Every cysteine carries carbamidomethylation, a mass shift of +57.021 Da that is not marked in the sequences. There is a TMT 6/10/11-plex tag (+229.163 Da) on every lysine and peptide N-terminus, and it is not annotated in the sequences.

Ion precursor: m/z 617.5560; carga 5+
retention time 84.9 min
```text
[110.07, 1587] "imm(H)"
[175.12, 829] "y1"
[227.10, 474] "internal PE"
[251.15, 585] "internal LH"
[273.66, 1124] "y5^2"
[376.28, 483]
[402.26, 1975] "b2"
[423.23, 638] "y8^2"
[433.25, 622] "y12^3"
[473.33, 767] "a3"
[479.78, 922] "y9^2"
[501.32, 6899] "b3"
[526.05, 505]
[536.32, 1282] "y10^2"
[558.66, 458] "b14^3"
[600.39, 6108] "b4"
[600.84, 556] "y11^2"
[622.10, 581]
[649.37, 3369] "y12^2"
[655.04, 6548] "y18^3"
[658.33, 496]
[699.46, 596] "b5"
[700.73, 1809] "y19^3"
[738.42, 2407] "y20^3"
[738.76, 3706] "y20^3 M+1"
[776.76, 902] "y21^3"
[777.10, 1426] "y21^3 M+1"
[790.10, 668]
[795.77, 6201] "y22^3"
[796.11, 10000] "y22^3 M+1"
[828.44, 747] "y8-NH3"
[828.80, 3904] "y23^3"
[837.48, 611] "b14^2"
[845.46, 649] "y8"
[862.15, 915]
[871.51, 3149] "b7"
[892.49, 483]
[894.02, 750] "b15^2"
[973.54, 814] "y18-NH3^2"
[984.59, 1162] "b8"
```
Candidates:
#1 ATVVVGDLHPLRDALPELLGLEAGSRR: 99%
Formula: C133[13C]4H232N39[15N]O40; Monoisotopic mass: 3082.7454 Da; Precursor error: -0.6 ppm; Bond coverage: 16 of 26; Protein match: Ribosome biogenesis protein SLX9 homolog (SLX9, Q9NSI2); Position in protein: 137-163; Taxon: Homo sapiens; Observed mass: 3082.744 Da; Residues the ladder does not order: A1-T2, P10-A14, G20-E22, A23-R26

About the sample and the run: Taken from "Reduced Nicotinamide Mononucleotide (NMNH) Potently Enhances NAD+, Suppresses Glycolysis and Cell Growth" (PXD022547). Sample: Homo sapiens. Experimental condition: material: cultured cells. The proteins had been digested by trypsin. Instrument used: Orbitrap Fusion Lumos. Fragmentation used: HCD.